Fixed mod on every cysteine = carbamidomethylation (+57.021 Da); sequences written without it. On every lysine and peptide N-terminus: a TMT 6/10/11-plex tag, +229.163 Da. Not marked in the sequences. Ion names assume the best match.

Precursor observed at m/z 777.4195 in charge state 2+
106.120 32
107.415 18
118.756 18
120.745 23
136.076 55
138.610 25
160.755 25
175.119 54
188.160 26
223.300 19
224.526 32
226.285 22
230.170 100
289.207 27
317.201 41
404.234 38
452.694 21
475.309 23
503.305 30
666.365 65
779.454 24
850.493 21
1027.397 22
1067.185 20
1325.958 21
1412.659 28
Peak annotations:
175.119  y1 +R
317.201  b1 +S
404.234  b2 +S
503.305  b3 +V
666.365  b4 +Y
779.454  b5 +L
289.207  a1
475.309  a3
136.076  imm(Y)
230.170  cleaved tag
Peptide candidates:
* SSVYLQMNNLR [0.99]
Mods: only the fixed ones
Elemental formula: C64[13C]4H113N18[15N]O20S
Monoisotopic mass: 1552.8235 Da
Explained intensity: 55%
Residues whose order the peaks leave open: Q6-L10

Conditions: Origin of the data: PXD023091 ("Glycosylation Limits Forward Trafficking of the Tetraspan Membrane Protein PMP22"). The origin of the sample is Homo sapiens. Sample details: strain: HEK293; material: cell lysate; treatment: anti-myc co-immunoprecipitation (PMP22 bait); extract: anti-myc immunoprecipitate; method: TMT 6-plex, MudPIT LC-MS/MS. Protease for the digest: trypsin. How were the ions fragmented? By HCD.